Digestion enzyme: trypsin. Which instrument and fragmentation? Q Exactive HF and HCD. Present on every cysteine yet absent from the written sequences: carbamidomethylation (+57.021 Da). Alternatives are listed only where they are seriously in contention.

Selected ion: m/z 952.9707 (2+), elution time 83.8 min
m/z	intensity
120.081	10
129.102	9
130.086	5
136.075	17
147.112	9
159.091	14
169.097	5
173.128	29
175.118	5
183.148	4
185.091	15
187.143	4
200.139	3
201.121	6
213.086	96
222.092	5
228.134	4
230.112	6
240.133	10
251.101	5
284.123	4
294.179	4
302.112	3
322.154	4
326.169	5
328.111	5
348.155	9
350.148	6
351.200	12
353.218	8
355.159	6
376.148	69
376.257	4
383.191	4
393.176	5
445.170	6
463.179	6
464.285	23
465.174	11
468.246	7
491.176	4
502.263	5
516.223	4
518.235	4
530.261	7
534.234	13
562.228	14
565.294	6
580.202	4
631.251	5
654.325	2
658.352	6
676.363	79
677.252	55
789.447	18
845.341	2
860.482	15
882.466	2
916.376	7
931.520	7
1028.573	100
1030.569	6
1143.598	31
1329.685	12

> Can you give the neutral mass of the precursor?
1903.927 Da, which is the difference m/z − 1.00728 multiplied by 2.

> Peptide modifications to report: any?
The answer is no.

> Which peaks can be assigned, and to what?
y1+ +K (147.11); y2+ +F (294.18); y3+ +G (351.20); y4+ +L (464.29); y6+ +PD (676.36); y7+ +L (789.45); y8+ +A (860.48); y9+ +A (931.52); y10+ +P (1028.57); y11+ +D (1143.60); y12+ +W (1329.69); b2+ +SI (201.12); y1-H2O+ (129.10); y1-NH3+ (130.09); y6-H2O+ (658.35); a2+ (173.13); internal PA (169.10); internal PD-CO (185.09); internal PD (213.09); internal PAA (240.13); internal DPA (284.12); internal WD (302.11); internal YW-CO (322.15); internal IPD (326.17); internal YW (350.15); internal PAAL (353.22); internal DPAA (355.16); internal PDY (376.15); internal PDLG (383.19); internal DYW (465.17); internal PDLGF (530.26); internal PDYW (562.23); internal PAALPD (565.29); internal DYWD (580.20); internal PDYWD (677.25); imm(F) (120.08); imm(Y) (136.08); imm(W) (159.09)

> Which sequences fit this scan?
SIPDYWDPAALPDLGFK (confident)

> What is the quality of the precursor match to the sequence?
The mass error is -4.6 ppm, as the calculated m/z is 952.9751.

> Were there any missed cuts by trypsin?
No, none.

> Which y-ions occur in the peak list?
y1, y2, y3, y4, y6, y7, y8, y9, y10, y11 and y12.

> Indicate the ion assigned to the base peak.
The annotation at m/z 1028.573 is y10+, which stands for the last 10 residues (PAALPDLGFK), charge 1+.